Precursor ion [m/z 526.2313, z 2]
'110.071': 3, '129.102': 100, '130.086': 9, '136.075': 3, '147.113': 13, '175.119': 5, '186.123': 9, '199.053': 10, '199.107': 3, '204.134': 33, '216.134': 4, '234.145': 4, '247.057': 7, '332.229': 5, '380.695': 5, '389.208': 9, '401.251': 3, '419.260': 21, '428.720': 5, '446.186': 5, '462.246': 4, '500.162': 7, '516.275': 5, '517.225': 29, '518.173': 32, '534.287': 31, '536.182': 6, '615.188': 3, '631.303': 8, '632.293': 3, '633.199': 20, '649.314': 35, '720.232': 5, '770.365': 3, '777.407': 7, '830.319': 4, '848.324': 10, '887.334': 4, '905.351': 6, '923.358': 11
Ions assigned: 147.113 -> y1 | 204.134 -> y2 | 332.229 -> y3 | 419.260 -> y4 | 534.287 -> y5 | 649.314 -> y6 | 777.407 -> y7 | 389.208 -> y7++ | 518.173 -> b4 | 633.199 -> b5 | 720.232 -> b6 | 848.324 -> b7 | 905.351 -> b8 | 129.102 -> y1-H2O | 130.086 -> y1-NH3 | 186.123 -> y2-H2O | 401.251 -> y4-H2O | 516.275 -> y5-H2O | 631.303 -> y6-H2O | 632.293 -> y6-NH3 | 380.695 -> y7-NH3++ | 500.162 -> b4-H2O | 615.188 -> b5-H2O | 830.319 -> b7-H2O | 887.334 -> b8-H2O | 247.057 -> a2 | 517.225 -> precursor-H2O++ | 216.134 -> internal-SK | 446.186 -> internal-KDDS
Rank 1: C(pyrocam)MKDDSKGK (0.75)
Neutral mass: 1050.448 Da

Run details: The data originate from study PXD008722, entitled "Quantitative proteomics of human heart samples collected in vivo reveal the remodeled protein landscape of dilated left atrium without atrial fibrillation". The sample analysed here came from Homo sapiens. Recorded for this sample: material: right atrium biopsy; clinical group: mitral valve regurgitation; fraction: 2. Enzymatic digestion was performed using trypsin. For these measurements the instrument was Q Exactive and fragmentation was done by HCD.